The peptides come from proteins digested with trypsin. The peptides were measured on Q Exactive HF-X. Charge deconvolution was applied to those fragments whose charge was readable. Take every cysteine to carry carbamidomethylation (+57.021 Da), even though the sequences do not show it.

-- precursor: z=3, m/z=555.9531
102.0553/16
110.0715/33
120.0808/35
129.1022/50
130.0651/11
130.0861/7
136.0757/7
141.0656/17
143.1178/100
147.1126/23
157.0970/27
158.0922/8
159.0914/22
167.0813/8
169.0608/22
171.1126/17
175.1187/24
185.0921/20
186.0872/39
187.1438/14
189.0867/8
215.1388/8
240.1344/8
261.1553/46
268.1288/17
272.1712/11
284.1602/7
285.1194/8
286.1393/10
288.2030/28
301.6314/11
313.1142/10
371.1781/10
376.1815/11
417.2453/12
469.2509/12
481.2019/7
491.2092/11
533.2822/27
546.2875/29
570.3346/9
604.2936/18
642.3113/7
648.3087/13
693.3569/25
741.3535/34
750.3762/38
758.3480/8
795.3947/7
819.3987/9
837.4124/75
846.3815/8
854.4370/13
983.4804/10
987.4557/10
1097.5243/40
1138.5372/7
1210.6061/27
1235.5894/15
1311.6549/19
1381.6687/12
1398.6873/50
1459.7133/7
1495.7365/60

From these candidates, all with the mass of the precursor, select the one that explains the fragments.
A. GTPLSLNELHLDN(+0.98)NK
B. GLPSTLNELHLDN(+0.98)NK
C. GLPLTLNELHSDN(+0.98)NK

(B)

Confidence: 95%
Peak labels:
* 143.1178 = a2
* 837.4124 = y7-NH3
* 1495.7365 = y13
* 129.1022 = y1-H2O
* 1398.6873 = y12
* 261.1553 = y2
* 1097.5243 = y9
* 741.3535 = y6
* 110.0715 = immonium H
* 157.0970 = internal-PS-CO
* 1210.6061 = y10
* 147.1126 = y1
* 185.0921 = internal-PS
* 1311.6549 = y11
* 604.2936 = y5
* 268.1288 = internal-PST-H2O
* 171.1126 = b2
* 102.0553 = immonium E
* 187.1438 = internal-TL-CO
* 854.4370 = y7
* 1381.6687 = y12-NH3
* 376.1815 = y3
* 491.2092 = y4
* 371.1781 = y6(2+)
* 286.1393 = internal-PST
* 983.4804 = y8
* 215.1388 = internal-TL
* 167.0813 = internal-PS-H2O
* 189.0867 = internal-ST
* 130.0861 = y1-NH3
* 795.3947 = b8-NH3
* 481.2019 = internal-HLDN(+0.98)
* 642.3113 = internal-PSTLNE